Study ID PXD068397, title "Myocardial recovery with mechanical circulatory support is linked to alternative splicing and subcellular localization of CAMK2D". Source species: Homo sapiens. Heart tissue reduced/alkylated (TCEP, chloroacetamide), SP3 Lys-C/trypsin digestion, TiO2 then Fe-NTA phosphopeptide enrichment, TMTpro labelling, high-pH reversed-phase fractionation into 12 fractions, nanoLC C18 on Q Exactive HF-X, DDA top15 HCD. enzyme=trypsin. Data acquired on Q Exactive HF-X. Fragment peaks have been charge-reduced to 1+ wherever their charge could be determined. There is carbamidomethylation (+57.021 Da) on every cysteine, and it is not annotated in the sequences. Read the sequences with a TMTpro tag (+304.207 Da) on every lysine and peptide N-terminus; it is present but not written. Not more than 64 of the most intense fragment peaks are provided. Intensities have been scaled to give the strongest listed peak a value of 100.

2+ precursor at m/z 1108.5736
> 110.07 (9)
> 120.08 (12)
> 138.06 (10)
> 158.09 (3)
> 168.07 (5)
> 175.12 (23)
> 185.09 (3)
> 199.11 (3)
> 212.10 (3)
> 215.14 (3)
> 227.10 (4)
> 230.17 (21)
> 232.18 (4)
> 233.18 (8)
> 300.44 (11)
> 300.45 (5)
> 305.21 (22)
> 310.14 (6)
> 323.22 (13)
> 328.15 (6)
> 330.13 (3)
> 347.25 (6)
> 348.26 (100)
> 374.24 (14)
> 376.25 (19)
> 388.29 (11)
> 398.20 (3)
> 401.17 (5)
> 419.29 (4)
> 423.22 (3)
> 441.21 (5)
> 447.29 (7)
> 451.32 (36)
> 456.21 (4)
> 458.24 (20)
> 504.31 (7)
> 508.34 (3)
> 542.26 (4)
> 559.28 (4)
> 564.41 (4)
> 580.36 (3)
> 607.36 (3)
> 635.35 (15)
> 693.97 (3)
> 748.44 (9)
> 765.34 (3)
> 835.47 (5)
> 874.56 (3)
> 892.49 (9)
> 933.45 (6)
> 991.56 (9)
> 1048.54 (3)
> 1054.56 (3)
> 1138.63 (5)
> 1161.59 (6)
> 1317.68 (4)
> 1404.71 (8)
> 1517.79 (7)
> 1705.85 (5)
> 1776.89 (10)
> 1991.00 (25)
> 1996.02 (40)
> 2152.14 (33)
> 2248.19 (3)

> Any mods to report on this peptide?
Yes, the peptide has oxidation on M14.

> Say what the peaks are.
  175.12 y1 +R
  458.24 y4 +PGE
  559.28 y5 +T
  376.25 b1 +A
  447.29 b2 +A
  504.31 b3 +G
  635.35 b4 +M
  748.44 b5 +L
  835.47 b6 +S
  892.49 b7 +G
  991.56 b8 +V
  1138.63 b9 +F
  158.09 y1-NH3
  441.21 y4-NH3
  542.26 y5-NH3
  1161.59 y11-CH4SO
  1317.68 y13-CH4SO
  1404.71 y14-CH4SO
  1517.79 y15-CH4SO
  1705.85 y17-CH4SO
  1776.89 y18-CH4SO
  348.26 a1
  419.29 a2
  607.36 a4
  120.08 F immonium
  305.21 whole tag

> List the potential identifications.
{"AAGMLSGVFTTGIM(+15.99)TPGER": "99%"}

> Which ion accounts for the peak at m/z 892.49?
m/z 892.49 is assigned as b7, that is, the first 7 residues (AAGMLSG), charge 1+.